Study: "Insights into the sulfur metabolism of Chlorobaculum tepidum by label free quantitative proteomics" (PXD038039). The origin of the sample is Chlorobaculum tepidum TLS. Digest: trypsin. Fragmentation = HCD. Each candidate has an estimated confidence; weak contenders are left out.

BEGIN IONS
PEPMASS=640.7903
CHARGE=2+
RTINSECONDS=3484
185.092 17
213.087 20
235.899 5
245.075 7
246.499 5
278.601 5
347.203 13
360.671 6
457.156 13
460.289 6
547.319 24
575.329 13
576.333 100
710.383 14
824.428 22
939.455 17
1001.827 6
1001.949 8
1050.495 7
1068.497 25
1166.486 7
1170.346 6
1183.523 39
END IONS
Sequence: PDEDNYSITAR 99%
Explained intensity: 60%; Cleavages seen: 8 of 10; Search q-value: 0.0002; Protein: Glutamate synthase [NADPH] large chain (gltB, Q8KFC6); Residues: 466-476; Specificity: one end was not made by the enzyme; Order taken from the database: T9-R11
Fragment matches: 347.203 (y3 +TAR), 460.289 (y4 +I), 547.319 (y5 +S), 710.383 (y6 +Y), 824.428 (y7 +N), 939.455 (y8 +D), 1068.497 (y9 +E), 1183.523 (y10 +D), 213.087 (b2 +PD), 457.156 (b4 +ED), 1050.495 (y9-H2O), 1166.486 (y10-NH3), 185.092 (a2), 245.075 (int(DE))